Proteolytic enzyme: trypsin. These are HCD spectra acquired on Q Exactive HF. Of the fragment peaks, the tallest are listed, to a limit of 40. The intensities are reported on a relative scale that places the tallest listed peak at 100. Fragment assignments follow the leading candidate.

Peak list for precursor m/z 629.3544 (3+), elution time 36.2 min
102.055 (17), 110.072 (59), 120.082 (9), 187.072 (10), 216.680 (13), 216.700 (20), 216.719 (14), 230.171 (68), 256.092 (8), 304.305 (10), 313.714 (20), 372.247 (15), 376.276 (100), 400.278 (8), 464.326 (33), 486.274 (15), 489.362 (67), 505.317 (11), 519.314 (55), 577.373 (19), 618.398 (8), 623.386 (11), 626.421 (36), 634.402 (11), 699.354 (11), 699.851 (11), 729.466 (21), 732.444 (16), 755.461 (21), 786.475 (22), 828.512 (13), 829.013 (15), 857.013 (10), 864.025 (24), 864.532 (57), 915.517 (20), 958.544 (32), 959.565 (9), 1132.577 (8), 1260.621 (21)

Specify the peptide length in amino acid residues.
13 residues.

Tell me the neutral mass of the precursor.
1885.041 Da, found by subtracting 1.00728 from the m/z and multiplying the difference by 3.

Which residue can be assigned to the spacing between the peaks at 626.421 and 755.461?
The separation is 129.040, consistent with glutamate (E) at residue mass 129.043.

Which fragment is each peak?
376.28 y1, 489.36 y2, 626.42 y3, 313.71 y3^2, 755.46 y4, 486.27 y6^2, 372.25 b2, 519.31 b3, 786.48 b6, 915.52 b7, 699.35 b11^2, 187.07 int(GE), 102.06 immonium E, 110.07 immonium H, 120.08 immonium F, 230.17 cleaved tag, 699.85 b11^2 M+1

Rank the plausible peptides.
[TMT6plex]-AAFPLGESEEHIK[TMT6plex] (confidence 0.99)

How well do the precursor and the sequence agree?
theoretical_mz=629.3523; error=+3.3 ppm.

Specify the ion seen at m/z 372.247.
m/z 372.247: b2, the first 2 residues (AA), charge 1+.